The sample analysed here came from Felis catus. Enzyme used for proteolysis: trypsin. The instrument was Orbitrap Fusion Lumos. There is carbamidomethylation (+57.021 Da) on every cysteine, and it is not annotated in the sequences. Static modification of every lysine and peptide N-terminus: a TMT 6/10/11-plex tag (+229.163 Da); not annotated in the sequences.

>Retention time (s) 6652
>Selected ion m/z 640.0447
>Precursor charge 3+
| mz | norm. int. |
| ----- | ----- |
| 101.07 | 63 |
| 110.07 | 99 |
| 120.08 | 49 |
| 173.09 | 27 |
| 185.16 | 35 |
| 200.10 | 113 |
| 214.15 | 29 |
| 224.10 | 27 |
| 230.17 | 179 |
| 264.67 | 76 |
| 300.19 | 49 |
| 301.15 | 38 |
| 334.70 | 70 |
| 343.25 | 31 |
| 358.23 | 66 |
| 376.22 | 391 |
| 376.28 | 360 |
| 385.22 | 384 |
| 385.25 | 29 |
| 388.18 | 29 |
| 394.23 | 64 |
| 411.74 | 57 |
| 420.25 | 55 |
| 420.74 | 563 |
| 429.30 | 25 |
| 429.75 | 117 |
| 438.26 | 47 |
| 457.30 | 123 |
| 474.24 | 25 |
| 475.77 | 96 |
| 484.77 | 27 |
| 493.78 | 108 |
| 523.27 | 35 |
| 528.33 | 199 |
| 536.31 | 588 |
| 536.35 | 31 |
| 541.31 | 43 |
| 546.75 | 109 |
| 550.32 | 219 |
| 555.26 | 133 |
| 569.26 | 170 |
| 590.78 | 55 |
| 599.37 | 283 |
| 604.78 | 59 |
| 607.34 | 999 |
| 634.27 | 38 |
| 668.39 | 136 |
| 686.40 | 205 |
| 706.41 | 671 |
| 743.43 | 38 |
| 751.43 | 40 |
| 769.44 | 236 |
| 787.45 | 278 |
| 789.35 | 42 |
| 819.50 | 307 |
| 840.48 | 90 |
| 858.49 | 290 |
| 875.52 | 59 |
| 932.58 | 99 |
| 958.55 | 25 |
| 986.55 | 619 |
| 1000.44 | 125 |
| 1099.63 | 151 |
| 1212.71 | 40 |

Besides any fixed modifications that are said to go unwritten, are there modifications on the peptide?
No modifications to list.

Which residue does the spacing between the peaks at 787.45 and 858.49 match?
For a gap of 71.04, the match is alanine (A), with residue mass 71.04.

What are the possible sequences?
QVAASTAQLLVACK (very strong)

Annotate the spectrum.
101.07 Q immonium | 173.09 int. TA | 200.10 int. AQ | 230.17 cleaved tag | 301.15 int. TAQ | 358.23 b1 | 376.28 y1 | 388.18 int. STAQ | 429.30 a2 | 457.30 b2 | 528.33 b3 | 536.31 y2 | 599.37 b4 | 607.34 y3 | 668.39 b5-H2O | 686.40 b5 | 706.41 y4 | 769.44 b6-H2O | 787.45 b6 | 819.50 y5 | 840.48 b7-H2O | 858.49 b7 | 932.58 y6 | 958.55 a8 | 986.55 b8 | 1099.63 b9 | 1212.71 b10